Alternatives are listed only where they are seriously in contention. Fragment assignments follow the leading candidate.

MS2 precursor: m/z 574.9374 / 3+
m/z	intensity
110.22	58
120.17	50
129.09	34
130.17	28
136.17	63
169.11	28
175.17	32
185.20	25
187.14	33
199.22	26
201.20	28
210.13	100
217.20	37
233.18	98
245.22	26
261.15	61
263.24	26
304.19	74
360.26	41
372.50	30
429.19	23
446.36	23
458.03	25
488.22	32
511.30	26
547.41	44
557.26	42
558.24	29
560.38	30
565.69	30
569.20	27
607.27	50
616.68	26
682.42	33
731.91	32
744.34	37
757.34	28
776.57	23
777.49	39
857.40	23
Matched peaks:
175.17  y1
304.19  y2
210.13  y3 2+
607.27  y5
744.34  y6
857.40  y7
429.19  y7 2+
560.38  y9 2+
616.68  y10 2+
682.42  y11 2+
731.91  y12 2+
488.22  y12 3+
261.15  b2
360.26  b3
233.18  a2
569.20  precursor-H2O 3+
110.22  immonium H
120.17  immonium F
136.17  immonium Y
Ranked matches:
1) PYVMLFDLHGMDER (confidence 99%)
Mods: none; Precursor error: -0.1 ppm; Matched intensity: 59%; Order not shown by the fragments: P1-Y2, F6-D7, G10-M11

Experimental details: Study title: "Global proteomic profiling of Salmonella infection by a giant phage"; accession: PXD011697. Species sampled: Salmonella phage SPN3US. The sample: material: cells; medium: M9CA medium with glucose. Digest: trypsin. Instrument of acquisition: Orbitrap Fusion Lumos. Fragment masses are of low resolution, good to about 0.5 m/z.